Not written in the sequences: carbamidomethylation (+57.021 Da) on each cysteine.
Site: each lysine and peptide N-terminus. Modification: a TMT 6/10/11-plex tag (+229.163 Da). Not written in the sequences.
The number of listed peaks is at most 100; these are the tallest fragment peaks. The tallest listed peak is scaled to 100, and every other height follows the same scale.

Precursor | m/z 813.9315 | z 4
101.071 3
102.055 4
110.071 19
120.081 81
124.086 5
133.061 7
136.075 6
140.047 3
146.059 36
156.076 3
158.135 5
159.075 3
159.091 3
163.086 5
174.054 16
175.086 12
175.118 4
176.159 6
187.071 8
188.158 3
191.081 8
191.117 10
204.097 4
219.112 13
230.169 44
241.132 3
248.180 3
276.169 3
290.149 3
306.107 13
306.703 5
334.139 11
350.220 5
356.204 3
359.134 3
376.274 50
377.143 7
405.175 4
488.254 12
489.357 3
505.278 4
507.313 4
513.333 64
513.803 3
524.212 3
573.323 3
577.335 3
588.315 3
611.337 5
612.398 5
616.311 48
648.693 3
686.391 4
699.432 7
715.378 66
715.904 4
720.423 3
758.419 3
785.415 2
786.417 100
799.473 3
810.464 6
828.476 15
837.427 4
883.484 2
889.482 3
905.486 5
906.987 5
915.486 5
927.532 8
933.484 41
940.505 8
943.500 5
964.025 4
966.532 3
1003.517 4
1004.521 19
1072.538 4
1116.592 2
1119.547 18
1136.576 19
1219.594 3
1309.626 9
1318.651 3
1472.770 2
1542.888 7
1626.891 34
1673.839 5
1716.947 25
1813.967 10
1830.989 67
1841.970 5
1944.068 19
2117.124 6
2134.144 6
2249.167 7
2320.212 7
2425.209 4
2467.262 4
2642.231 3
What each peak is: 376.274 is y_1 +K | 513.333 is y_2 +H | 612.398 is y_3 +V | 306.703 is y_3^2 | 699.432 is y_4 +S | 350.220 is y_4^2 | 828.476 is y_5 +E | 943.500 is y_6 +D | 1072.538 is y_7 +E | 1542.888 is y_9 +LK | 1716.947 is y_11 +SS | 1830.989 is y_12 +N | 1944.068 is y_13 +I | 648.693 is y_13^3 | 2134.144 is y_14 +W(+3.99) | 2249.167 is y_15 +D | 2320.212 is y_16 +A | 2467.262 is y_17 +F | 488.254 is b_2 +EE | 616.311 is b_3 +Q | 715.378 is b_4 +V | 786.417 is b_5 +A | 933.484 is b_6 +F | 1004.521 is b_7 +A | 1119.547 is b_8 +D | 1309.626 is b_9 +W(+3.99) | 2425.209 is b_17 | 810.464 is y_5-H2O | 1813.967 is y_12-NH3 | 906.987 is y_12-H2O^2 | 964.025 is y_13-NH3^2 | 2117.124 is y_14-NH3 | 588.315 is a_3 | 758.419 is a_5 | 905.486 is a_6 | 159.075 is int. AD-CO | 187.071 is int. AD | 191.117 is int. AF-CO | 219.112 is int. AF | 290.149 is int. AFA | 306.107 is int. DW(+3.99) | 334.139 is int. FAD | 377.143 is int. ADW(+3.99) | 405.175 is int. AFAD | 524.212 is int. FADW(+3.99) | 101.071 is immonium Q | 102.055 is immonium E | 110.071 is immonium H | 120.081 is immonium F | 159.091 is immonium W | 230.169 is cleaved tag
What it could be:
* EEQVAFADW(+3.99)INSSLKEDESVHK (90%)
Matched intensity: 75%; Backbone bonds with an ion: 18 of 21; Protein: Uncharacterized protein (NEMVEDRAFT_v1g167354, A7S7E1); Location: 122-143; Species: Nematostella vectensis; Measured neutral mass: 3251.697 Da

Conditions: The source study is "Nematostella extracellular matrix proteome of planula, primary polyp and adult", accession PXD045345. Species of origin: Nematostella vectensis. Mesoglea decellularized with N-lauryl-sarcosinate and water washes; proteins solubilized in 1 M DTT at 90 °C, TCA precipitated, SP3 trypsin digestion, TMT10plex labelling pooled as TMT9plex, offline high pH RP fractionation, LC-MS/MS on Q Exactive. Sample details: material: decellularized mesoglea (extracellular matrix). Protease: trypsin. MS instrument: Q Exactive.